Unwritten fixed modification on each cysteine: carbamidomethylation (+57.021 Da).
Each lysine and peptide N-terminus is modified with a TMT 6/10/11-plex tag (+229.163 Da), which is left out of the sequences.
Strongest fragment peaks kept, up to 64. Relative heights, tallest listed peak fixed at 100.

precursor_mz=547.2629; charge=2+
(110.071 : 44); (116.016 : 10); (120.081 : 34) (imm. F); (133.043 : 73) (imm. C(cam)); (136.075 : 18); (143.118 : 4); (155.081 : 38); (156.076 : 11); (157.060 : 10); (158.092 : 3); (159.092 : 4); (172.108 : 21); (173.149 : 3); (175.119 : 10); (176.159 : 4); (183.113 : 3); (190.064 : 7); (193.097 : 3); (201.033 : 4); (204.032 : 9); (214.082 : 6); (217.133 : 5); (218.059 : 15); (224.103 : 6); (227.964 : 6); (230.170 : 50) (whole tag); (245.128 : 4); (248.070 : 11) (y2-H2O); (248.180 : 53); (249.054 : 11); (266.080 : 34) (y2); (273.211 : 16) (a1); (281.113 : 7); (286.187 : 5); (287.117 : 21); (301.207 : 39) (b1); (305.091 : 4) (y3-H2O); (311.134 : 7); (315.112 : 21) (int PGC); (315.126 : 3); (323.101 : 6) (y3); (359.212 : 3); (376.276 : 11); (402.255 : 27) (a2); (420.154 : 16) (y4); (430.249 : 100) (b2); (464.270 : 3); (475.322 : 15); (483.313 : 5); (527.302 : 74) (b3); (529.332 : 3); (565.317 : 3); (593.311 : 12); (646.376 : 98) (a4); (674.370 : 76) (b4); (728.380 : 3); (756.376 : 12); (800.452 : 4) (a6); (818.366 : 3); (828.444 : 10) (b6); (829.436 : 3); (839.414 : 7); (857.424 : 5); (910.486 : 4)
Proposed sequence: AEPFPGCS (confidence 0.99)
Mods: only the fixed ones | Elemental formula: C45[13C]4H73N10[15N]O15S | Theoretical neutral mass: 1092.5113 Da | Intensity explained: 61% | Organism: Drosophila melanogaster | Precursor neutral mass: 1092.511 Da | Order not shown by the fragments: C7-S8

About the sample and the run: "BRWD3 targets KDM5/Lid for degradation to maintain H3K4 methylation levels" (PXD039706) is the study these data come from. The sample under study is from Drosophila melanogaster. Sample conditions: material: embryos; time: 18-24 h after egg laying; extract: anti-HA immunoprecipitation; mixed conditions: BRWD3-HA IP and Oregon-R control IP, 3 replicates each. Cleaved with trypsin. Fragmentation by HCD; spectra measured on Orbitrap Fusion.